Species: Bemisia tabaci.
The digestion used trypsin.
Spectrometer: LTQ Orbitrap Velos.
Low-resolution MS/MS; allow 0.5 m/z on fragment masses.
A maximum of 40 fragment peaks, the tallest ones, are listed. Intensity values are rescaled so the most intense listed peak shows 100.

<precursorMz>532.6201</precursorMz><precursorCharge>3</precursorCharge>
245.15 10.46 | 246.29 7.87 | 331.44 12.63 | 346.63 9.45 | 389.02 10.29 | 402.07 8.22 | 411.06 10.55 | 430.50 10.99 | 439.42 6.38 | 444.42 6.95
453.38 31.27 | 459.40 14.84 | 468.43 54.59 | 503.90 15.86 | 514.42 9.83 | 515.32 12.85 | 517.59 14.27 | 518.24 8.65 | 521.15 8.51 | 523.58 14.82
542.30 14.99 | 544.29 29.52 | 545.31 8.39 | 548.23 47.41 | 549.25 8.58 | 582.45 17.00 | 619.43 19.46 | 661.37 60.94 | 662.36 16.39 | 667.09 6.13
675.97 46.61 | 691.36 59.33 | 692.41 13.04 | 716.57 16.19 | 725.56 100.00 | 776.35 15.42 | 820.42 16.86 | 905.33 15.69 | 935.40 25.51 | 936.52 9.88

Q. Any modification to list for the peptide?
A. No, there is none to report.

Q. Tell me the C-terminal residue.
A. Lysine, K.

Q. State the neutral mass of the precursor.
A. A neutral mass of 1594.838 Da follows from (m/z − 1.00728) × 3.

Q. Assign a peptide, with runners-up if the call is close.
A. RYDLLDEFNALVK
Reliability: 99%
Competing matches: none found

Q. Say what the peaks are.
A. 331.44 is b5(2+); 346.63 is y6(2+); 411.06 is y7(2+); 444.42 is b7-H2O(2+); 453.38 is b7(2+); 459.40 is y8-H2O(2+); 468.43 is y8(2+); 518.24 is b8-NH3(2+) or b8-H2O(2+); 544.29 is y5; 545.31 is y5+i; 548.23 is b4; 549.25 is b4+i; 619.43 is b10(2+); 661.37 is b5; 662.36 is b5+i; 675.97 is b11(2+); 691.36 is y6; 692.41 is y6+i; 716.57 is b12-H2O(2+); 725.56 is b12(2+); 776.35 is b6; 820.42 is y7; 905.33 is b7; 935.40 is y8; 936.52 is y8+i

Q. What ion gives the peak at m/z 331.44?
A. m/z 331.44, ion b5(2+), the first 5 residues (RYDLL), charge 2+.